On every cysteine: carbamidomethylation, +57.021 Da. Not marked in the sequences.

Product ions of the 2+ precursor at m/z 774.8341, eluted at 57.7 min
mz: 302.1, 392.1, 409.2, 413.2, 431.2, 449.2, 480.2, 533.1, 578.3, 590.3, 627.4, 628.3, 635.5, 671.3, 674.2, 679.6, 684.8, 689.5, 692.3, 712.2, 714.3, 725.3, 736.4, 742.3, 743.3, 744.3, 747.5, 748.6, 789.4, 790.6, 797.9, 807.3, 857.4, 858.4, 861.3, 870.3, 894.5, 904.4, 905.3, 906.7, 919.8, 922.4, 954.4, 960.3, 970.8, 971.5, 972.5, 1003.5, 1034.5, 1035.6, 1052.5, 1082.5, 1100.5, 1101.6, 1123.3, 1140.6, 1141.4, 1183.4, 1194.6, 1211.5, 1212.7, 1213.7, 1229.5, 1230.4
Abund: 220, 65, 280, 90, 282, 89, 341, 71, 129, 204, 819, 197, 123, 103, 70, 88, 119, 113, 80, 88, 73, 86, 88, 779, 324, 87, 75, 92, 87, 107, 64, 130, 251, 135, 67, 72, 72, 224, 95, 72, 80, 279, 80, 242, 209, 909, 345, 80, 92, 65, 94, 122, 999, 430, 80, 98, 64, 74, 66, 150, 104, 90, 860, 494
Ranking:
1. (+27.99)-YKEENDDFASFR | likely, 80%
2. YK(+27.99)EENDDFASFR | unlikely, 10%
The peaks do not settle the modification site.
Species: Homo sapiens
Precursor neutral mass: 1547.654 Da
Ion assignments, assuming the first:
302.1 b(2)-H2O
392.1 y(3)-NH3
409.2 y(3)
431.2 b(3)-H2O
449.2 b(3)
480.2 y(4)
578.3 b(4)
627.4 y(5)
628.3 y(5) M+1
674.2 b(5)-H2O
692.3 b(5)
725.3 y(6)-NH3
742.3 y(6)
743.3 y(6) M+1
789.4 b(6)-H2O
807.3 b(6)
857.4 y(7)
858.4 y(7) M+1
904.4 b(7)-H2O
922.4 b(7)
954.4 y(8)-NH3
971.5 y(8)
972.5 y(8) M+1
1100.5 y(9)
1101.6 y(9) M+1
1140.6 b(9)
1211.5 y(10)-H2O
1212.7 y(10)-H2O M+1
1229.5 y(10)
1230.4 y(10) M+1

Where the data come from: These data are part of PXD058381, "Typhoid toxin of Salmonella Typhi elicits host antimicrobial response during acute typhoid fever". The sample was sourced from Homo sapiens. Sample conditions: material: blood plasma, immunodepleted of 14 abundant proteins. The digestion used trypsin. Fragmentation: CID; instrument: LTQ Orbitrap Elite. The fragment scans are low resolution (about ±0.5 m/z).